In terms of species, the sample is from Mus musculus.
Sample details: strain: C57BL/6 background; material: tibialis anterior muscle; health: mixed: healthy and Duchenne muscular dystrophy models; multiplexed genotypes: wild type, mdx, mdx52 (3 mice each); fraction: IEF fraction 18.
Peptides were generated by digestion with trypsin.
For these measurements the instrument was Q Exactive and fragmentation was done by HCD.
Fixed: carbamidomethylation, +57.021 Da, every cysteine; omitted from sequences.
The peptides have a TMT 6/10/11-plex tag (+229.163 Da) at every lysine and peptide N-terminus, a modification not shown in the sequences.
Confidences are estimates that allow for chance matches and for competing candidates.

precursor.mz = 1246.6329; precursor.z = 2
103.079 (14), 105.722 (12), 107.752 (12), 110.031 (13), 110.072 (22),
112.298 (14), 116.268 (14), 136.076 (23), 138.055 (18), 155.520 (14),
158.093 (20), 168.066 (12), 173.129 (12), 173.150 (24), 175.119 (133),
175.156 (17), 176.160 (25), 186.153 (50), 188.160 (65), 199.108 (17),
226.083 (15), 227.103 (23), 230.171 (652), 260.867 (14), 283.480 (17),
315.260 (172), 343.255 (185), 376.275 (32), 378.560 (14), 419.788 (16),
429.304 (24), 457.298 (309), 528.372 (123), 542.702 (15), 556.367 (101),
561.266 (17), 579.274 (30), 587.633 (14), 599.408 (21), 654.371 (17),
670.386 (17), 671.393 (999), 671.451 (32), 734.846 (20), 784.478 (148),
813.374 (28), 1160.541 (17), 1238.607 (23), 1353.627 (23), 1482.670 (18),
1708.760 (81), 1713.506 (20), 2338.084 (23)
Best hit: INVDIPEEANQNLSFSSTER, probability 99%
PTMs: only the fixed ones | Precursor error: +4.8 ppm | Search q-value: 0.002 | Protein match: Leucine-rich repeat-containing protein 40 (Lrrc40, Q9CRC8) | Protein positions: 58-77 | Taxon: Mus musculus | Precursor neutral mass: 2491.251 Da | Order not fixed by the main ion series: P6-E7, E8-L13, S14-F15, S16-E19
Fragment ions: 671.393: b4 | 230.171: whole tag | 457.298: b2 | 343.255: b1 | 315.260: a1 | 784.478: b5 | 175.119: y1 | 528.372: a3 | 556.367: b3 | 579.274: y5 | 813.374: y7 | 429.304: a2 | 227.103: PE internal | 158.093: y1-NH3 | 1482.670: y13 | 199.108: PE-CO internal | 654.371: b4-NH3 | 561.266: y5-H2O